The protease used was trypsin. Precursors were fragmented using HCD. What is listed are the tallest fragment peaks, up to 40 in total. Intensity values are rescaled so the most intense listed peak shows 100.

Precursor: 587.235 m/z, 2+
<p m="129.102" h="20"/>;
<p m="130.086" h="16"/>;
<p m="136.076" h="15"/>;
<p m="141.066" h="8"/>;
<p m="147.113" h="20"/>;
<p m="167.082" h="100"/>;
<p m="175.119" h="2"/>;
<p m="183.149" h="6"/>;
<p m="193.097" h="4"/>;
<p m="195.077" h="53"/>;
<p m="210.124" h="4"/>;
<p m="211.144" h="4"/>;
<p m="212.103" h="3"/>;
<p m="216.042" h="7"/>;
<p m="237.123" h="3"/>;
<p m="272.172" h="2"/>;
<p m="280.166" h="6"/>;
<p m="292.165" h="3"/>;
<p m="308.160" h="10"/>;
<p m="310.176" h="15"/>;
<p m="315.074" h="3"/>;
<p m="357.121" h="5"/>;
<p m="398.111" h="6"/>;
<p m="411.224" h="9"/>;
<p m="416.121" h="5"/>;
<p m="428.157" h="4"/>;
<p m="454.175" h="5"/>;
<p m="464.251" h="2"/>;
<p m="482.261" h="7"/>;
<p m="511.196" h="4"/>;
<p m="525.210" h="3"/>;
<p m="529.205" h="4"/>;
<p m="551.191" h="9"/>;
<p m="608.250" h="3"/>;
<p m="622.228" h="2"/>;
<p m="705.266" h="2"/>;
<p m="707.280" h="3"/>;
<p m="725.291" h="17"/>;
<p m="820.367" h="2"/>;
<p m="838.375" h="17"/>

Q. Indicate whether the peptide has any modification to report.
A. Yes, report phosphorylation on S2 and phosphorylation on Y5.

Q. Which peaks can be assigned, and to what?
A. 147.113 = y1, 310.176 = y2, 411.224 = y3, 482.261 = y4, 725.291 = y5, 838.375 = y6, 129.102 = y1-H2O, 130.086 = y1-NH3, 292.165 = y2-H2O, 464.251 = y4-H2O, 707.280 = y5-H2O, 820.367 = y6-H2O, 141.066 = b2-H3PO4, 398.111 = internal Y(+79.97)AT-H2O, 416.121 = internal Y(+79.97)AT, 428.157 = internal LY(+79.97)A, 454.175 = internal PLY(+79.97), 525.210 = internal PLY(+79.97)A, 529.205 = internal LY(+79.97)AT, 136.076 = Y immonium, 216.042 = Y(ph) immonium

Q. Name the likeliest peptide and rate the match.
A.
1. AS(+79.97)PLY(+79.97)ATYK 0.99